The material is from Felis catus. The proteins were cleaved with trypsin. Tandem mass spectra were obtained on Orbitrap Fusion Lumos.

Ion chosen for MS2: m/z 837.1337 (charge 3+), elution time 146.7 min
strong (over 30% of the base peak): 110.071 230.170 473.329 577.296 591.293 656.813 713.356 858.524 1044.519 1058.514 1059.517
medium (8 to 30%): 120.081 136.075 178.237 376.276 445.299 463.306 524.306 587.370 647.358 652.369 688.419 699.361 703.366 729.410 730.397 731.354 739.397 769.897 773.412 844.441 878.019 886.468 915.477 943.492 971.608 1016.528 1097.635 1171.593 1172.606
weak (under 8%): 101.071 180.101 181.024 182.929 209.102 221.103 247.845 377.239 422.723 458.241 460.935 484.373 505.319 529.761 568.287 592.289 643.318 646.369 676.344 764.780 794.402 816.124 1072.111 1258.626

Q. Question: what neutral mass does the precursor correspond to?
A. 2508.379 Da, calculated as (m/z − 1.00728) × 3.

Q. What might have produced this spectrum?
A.
1. (tmt)-EEGWLAEHMLILGITNPK(tmt)	99%

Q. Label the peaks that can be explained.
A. 110.071 is Imm-H | 230.170 is intact tag | 376.276 is y1 | 473.329 is y2 | 587.370 is y3 | 591.293 is b8++ | 656.813 is b9++ | 688.419 is y4 | 703.366 is a4 | 713.356 is b10++ | 731.354 is b4 | 769.897 is b11++ | 844.441 is b5 | 858.524 is y6 | 915.477 is b6 | 971.608 is y7 | 1016.528 is a7 | 1044.519 is b7

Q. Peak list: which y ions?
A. y1, y2, y3, y4, y6 and y7.

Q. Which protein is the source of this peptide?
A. Phosphoenolpyruvate carboxykinase, cytosolic [GTP] (PCK1, A0ABI7WKA3), residues 257 to 274.

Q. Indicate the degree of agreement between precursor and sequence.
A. Error in ppm: -0.9 (calculated m/z 837.1345).